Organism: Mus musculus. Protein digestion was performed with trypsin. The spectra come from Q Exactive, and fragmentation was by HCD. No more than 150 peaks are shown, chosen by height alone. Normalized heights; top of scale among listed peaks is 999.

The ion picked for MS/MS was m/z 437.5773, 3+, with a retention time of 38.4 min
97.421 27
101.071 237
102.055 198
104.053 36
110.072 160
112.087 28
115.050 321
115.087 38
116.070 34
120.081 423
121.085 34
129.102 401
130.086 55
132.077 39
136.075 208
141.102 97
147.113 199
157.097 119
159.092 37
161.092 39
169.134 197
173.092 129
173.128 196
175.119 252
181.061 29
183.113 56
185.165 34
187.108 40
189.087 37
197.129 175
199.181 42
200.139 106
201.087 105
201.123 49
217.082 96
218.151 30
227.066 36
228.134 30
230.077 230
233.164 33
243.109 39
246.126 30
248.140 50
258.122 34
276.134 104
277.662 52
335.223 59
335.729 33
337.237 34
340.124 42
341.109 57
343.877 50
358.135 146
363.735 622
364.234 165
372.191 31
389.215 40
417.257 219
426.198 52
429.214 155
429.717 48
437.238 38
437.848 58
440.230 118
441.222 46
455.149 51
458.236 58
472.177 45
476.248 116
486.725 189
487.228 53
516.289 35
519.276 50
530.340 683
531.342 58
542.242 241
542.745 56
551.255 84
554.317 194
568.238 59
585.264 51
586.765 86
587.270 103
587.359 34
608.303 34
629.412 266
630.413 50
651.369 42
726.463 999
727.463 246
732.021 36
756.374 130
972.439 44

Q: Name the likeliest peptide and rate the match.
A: GGQDNIPVLK(+114.04)R
Chance of being right: 99%

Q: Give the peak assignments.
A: y1 = 175.119, y2 = 417.257, y3 = 530.340, y4 = 629.412, y5 = 726.463, y5²⁺ = 363.735, b2 = 115.050, b3 = 243.109, b4 = 358.135, b5 = 472.177, b6 = 585.264, b4-H2O = 340.124, b4-NH3 = 341.109, b5-NH3 = 455.149, b6-NH3 = 568.238, imm Q = 101.071, imm R-NH3 = 112.087, y5²⁺+i = 364.234, y3+i = 531.342, y4+i = 630.413, y5+i = 727.463

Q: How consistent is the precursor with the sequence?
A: The expected m/z is 437.5774, making the error -0.1 ppm.

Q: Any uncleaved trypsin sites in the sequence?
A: Missed cleavages: none.

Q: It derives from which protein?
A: Sodium/potassium-transporting ATPase subunit alpha-3 (Atp1a3, Q6PIC6), residues 425 to 435.

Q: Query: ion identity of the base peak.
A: The m/z 726.463 peak is y5, meaning the last 5 residues (PVLKR), charge 1+.